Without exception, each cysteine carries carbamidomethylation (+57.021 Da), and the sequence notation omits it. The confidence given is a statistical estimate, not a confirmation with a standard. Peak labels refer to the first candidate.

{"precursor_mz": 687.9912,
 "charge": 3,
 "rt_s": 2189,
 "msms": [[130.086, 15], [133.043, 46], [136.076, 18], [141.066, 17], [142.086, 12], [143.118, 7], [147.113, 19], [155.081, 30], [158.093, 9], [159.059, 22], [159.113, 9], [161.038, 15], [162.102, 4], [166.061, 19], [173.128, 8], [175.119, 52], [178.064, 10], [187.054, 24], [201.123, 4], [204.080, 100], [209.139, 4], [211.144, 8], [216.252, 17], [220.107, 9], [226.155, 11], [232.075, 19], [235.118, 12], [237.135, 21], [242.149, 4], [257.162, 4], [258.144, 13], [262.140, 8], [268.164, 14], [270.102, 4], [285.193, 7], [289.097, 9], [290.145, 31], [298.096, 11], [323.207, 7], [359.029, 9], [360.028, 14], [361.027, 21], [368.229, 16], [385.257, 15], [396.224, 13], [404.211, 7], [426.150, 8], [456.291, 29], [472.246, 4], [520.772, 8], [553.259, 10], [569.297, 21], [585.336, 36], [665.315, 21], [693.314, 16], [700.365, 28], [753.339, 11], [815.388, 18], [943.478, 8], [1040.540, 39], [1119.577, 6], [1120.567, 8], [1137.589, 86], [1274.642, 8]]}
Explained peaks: 175.119: y(1) +R; 385.257: y(3) +PL; 456.291: y(4) +A; 585.336: y(5) +E; 700.365: y(6) +D; 815.388: y(7) +D; 943.478: y(8) +K; 472.246: y(8)^2+; 1040.540: y(9) +P; 520.772: y(9)^2+; 1137.589: y(10) +P; 569.297: y(10)^2+; 1274.642: y(11) +H; 232.075: b(2) +CA; 158.093: y(1)-NH3; 368.229: y(3)-NH3; 1119.577: y(10)-H2O; 1120.567: y(10)-NH3; 133.043: a(1); 204.080: a(2); 155.081: internal-PG; 211.144: internal-PL; 226.155: internal-PK; 235.118: internal-HP; 242.149: internal-LQ; 268.164: internal-PGL; 270.102: internal-CH-CO; 289.097: internal-QC; 298.096: internal-CH; 323.207: internal-PPK; 396.224: internal-PGLQ; 553.259: internal-PPKDD; 693.314: internal-PGLQCH
Proposed sequence: CAPGLQCHPPKDDEAPLR picked at isotope +1 (strong)
Monoisotopic mass: 2059.9568 Da
Explained intensity: 63%
Protein match: Insulin-like growth factor-binding protein 6 (IGFBP6, P24592)
Location: 78-95
Organism: Homo sapiens
Measured neutral mass: 2060.952 Da (M+1 peak)
Order not shown by the fragments: C1-A2, P3-C7, P16-L17

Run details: The origin of the sample is Homo sapiens. Dissociation method: HCD.